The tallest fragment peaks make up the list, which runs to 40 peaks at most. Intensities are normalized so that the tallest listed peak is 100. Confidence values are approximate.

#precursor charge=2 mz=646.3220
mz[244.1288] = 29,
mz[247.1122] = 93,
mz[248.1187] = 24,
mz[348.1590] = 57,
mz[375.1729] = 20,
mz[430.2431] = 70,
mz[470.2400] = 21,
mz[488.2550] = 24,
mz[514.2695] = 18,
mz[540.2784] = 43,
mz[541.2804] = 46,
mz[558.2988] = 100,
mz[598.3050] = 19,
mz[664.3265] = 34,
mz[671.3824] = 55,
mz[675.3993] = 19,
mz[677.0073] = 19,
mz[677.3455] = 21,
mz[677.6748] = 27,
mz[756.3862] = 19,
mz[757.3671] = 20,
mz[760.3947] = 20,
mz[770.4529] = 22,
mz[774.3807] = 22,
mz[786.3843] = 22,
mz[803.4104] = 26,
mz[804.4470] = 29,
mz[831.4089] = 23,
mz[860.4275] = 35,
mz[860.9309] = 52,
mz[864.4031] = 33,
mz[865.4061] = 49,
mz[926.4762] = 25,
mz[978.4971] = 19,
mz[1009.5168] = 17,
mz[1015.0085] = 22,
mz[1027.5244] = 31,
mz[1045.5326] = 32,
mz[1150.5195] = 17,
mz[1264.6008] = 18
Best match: SVGMIAGGTGITPM (secure, 99%)
Mods: none | Formula: C54H94N14O18S2 | Theoretical neutral mass: 1290.6312 Da | Precursor mass error: -1.4 ppm | Share of listed intensity explained: 38% | Bonds covered: 7 of 13 | Protein's organism: Homo sapiens | Termini: one end was not made by the enzyme | Residues whose order the peaks leave open: S1-G3, A6-T9, P13-M14
Peak identities:
| m/z | ion |
|---|---|
| 244.1288 | b3 |
| 247.1122 | y2 |
| 348.1590 | y3 |
| 375.1729 | b4 |
| 470.2400 | b5-H2O |
| 488.2550 | b5 |
| 541.2804 | b6-H2O |
| 598.3050 | b7-H2O |
| 774.3807 | b9 |
| 786.3843 | y9-H2O |
| 803.4104 | a10 |
| 831.4089 | b10 |
| 926.4762 | b11-H2O |
| 1027.5244 | b12-H2O |
| 1045.5326 | b12 |

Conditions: The sample is from Homo sapiens. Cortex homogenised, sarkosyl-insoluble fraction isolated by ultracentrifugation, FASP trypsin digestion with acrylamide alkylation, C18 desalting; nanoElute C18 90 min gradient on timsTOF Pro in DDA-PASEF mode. Experimental condition: material: cerebral cortex; clinical group: chronic traumatic encephalopathy; extract: sarkosyl-insoluble fraction. Protein digestion was performed with trypsin. The experiment used timsTOF Pro as its mass spectrometer.